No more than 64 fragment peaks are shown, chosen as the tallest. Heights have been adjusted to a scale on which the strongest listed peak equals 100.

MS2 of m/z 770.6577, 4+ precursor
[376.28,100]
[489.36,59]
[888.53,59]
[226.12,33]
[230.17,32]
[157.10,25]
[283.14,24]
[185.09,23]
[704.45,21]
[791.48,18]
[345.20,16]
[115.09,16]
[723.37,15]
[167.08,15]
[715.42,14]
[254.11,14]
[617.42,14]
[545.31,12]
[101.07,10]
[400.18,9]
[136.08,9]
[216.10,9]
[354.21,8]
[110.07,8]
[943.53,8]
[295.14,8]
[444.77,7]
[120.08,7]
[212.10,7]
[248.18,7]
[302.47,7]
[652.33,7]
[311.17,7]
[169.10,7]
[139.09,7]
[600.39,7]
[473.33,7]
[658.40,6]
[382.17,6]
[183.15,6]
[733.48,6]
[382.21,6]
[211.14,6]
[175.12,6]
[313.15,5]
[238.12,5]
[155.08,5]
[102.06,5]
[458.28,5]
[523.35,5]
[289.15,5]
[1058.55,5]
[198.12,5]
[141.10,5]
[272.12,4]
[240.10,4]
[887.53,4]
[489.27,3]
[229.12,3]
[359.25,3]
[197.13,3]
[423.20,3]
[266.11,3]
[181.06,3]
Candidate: (+229.16)-DLSLGLDDSRTNT(+79.97)PQGVLPSSQLK(+229.16), favoured, 70%; (+229.16)-DLSLGLDDS(+79.97)RTNTPQGVLPSSQLK(+229.16), outside chance, 20%; (+229.16)-DLSLGLDDSRT(+79.97)NTPQGVLPSSQLK(+229.16), outside chance, 10%
Positional isomers that this scan does not fully resolve.
Source protein: Cyclin-dependent kinase 13 (CDK13, Q14004)
Location: 1046-1069
Protein's organism: Homo sapiens
Observed mass: 3078.602 Da
Annotated peaks (first sequence):
[376.28,100] y1
[489.36,59] y2
[888.53,59] y6
[226.12,33] int. PQ
[230.17,32] cleaved tag
[157.10,25] int. GV
[283.14,24] int. PQG
[185.09,23] int. PS
[704.45,21] y4
[791.48,18] y5
[345.20,16] b1
[115.09,16] unknown
[723.37,15] unknown
[167.08,15] int. PS-H2O
[715.42,14] b5
[254.11,14] int. PSS-H2O
[617.42,14] y3
[545.31,12] b3
[101.07,10] immonium Q
[400.18,9] int. PSSQ
[136.08,9] unknown
[216.10,9] int. TN
[354.21,8] unknown
[110.07,8] unknown
[943.53,8] b7
[295.14,8] unknown
[444.77,7] y6^2
[120.08,7] unknown
[212.10,7] unknown
[248.18,7] unknown
[302.47,7] unknown
[652.33,7] unknown
[311.17,7] unknown
[169.10,7] unknown
[139.09,7] unknown
[600.39,7] y3-NH3
[473.33,7] unknown
[658.40,6] b4
[382.17,6] unknown
[183.15,6] int. LP-CO
[733.48,6] unknown
[382.21,6] int. PQGV
[211.14,6] int. LP
[175.12,6] unknown
[313.15,5] unknown
[238.12,5] unknown
[155.08,5] unknown
[102.06,5] unknown
[458.28,5] b2
[523.35,5] unknown
[289.15,5] unknown
[1058.55,5] b8
[198.12,5] int. PQ-CO
[141.10,5] unknown
[272.12,4] int. PSS
[240.10,4] unknown
[887.53,4] unknown
[489.27,3] unknown
[229.12,3] int. LD
[359.25,3] y1-NH3
[197.13,3] unknown
[423.20,3] unknown
[266.11,3] unknown
[181.06,3] unknown

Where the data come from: Source organism: Homo sapiens. Conditions of this sample: strain: MCF-7; material: cells; mixed conditions: estrogen; estrogen plus rapamycin. Analysis was carried out on Q Exactive.